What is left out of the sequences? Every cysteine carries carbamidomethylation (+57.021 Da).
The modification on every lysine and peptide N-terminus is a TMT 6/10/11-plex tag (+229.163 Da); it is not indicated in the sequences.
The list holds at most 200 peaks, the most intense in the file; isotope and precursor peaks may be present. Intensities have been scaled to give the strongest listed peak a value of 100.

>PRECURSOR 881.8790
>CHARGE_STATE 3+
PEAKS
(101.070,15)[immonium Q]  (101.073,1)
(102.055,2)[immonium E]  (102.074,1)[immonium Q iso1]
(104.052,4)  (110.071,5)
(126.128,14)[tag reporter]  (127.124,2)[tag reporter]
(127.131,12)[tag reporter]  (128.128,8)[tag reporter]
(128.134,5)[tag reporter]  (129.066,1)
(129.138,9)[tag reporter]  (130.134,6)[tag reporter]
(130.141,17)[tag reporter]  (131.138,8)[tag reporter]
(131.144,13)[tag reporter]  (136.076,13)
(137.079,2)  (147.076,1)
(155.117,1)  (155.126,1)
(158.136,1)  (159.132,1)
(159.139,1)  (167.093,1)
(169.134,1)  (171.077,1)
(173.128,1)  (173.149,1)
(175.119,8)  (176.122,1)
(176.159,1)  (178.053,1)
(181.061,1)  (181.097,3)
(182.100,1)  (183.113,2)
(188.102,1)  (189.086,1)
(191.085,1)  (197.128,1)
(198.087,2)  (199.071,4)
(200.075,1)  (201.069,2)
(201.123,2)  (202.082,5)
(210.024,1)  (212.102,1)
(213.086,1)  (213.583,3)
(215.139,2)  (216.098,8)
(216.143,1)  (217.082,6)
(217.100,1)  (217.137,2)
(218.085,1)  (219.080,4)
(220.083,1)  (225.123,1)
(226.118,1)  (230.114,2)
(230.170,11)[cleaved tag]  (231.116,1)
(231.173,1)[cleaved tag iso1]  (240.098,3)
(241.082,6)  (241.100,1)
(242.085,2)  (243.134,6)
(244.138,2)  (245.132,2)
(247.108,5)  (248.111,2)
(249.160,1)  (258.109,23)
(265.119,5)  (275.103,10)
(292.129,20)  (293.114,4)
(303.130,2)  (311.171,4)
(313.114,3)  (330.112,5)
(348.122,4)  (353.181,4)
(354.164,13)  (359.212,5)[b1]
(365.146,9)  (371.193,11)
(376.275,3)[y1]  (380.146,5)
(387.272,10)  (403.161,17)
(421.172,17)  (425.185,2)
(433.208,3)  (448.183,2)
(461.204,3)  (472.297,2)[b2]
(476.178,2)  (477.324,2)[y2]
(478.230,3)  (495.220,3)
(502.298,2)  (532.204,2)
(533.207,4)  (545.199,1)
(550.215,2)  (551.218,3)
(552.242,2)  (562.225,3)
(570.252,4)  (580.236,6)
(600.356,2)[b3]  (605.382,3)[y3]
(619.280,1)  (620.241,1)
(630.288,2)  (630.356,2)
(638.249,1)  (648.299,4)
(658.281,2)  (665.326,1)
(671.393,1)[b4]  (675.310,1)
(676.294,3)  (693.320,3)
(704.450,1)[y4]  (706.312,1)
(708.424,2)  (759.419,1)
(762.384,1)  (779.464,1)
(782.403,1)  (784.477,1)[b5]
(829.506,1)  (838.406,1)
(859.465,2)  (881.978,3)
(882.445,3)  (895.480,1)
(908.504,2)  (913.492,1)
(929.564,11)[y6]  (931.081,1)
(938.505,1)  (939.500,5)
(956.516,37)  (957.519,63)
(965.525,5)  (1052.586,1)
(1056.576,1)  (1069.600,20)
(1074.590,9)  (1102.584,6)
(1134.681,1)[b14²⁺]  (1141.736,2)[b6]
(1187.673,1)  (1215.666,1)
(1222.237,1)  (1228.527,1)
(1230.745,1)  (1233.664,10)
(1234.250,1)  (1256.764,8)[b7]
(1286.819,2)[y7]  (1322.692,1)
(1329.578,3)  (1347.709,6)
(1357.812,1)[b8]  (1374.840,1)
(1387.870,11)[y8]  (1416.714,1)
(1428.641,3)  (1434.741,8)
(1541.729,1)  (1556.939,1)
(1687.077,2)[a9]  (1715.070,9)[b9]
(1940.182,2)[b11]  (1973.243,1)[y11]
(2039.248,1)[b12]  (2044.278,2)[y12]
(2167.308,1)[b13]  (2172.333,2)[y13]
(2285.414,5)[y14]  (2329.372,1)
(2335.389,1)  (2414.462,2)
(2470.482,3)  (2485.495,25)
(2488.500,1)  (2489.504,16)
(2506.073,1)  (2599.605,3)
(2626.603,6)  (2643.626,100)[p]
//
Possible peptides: {"EIQALKDTKPQVQTK": "90%"}
Chemical formula: C107[13C]16H211N25[15N]4O33; Calculated monoisotopic mass: 2642.6142 Da; Error: +0.4 ppm; Matched intensity: 32%; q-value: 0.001; Observed mass: 2642.615 Da; Residues the ladder does not order: P10-Q11

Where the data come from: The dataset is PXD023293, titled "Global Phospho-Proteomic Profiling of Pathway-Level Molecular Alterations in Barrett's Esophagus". The sample was sourced from Homo sapiens. Sample details: material: esophageal biopsy; multiplexed: Barrett's esophagus, paired adjacent normal and non-Barrett's control biopsies. Digestion of the proteins employed trypsin. Acquisition was done on Q Exactive HF-X. Fragment peaks have been charge-reduced to 1+ wherever their charge could be determined.